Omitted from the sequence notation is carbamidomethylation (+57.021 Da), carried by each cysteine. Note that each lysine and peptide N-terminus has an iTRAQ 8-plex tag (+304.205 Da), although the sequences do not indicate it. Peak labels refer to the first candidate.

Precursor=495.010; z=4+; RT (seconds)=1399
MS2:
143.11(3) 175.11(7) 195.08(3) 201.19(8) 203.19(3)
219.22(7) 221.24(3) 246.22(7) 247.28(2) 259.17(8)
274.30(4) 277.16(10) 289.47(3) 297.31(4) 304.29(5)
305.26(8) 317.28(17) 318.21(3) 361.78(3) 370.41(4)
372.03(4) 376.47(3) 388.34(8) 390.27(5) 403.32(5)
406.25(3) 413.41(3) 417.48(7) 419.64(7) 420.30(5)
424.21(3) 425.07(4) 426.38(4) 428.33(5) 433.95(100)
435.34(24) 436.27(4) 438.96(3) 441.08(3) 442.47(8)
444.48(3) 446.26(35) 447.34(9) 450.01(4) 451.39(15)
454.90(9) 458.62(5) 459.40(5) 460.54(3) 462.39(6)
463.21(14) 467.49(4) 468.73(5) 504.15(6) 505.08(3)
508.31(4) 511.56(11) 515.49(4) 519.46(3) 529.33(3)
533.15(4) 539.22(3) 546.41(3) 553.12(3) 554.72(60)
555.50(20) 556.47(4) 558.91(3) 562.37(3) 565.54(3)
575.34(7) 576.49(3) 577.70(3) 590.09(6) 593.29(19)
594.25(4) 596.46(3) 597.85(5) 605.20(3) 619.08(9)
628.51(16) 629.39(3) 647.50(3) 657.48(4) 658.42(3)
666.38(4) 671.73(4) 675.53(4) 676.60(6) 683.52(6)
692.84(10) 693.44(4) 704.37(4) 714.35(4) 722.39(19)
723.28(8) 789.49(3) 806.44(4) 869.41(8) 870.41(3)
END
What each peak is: 175.11 is y1 | 246.22 is y2 | 317.28 is y3 | 406.25 is a1 | 433.95 is b2++ | 435.34 is y7++ | 446.26 is y4 | 447.34 is y4 isotope | 554.72 is b4++ | 593.29 is y5 | 594.25 is y5 isotope | 628.51 is b5++ | 692.84 is b6++ | 722.39 is y6 | 723.28 is y6 isotope | 869.41 is y7 | 870.41 is y7 isotope
Likeliest peptide: EKLEM[Oxidation]EM[Oxidation]EAAR (99%)
Theoretical neutral mass: 1976.0168 Da; Intensity explained: 46%; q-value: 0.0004; Stretches of unproven order: E1-K2, L3-E4

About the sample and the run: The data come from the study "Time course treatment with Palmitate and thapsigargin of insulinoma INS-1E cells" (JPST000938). Sample source (organism): Rattus rattus. The sample: material: INS-1E insulinoma cells; strain: INS-1E. The digesting enzyme was trypsin. For these measurements the instrument was LTQ Orbitrap Velos and fragmentation was done by CID. Expect fragment mass errors of up to 0.5 m/z.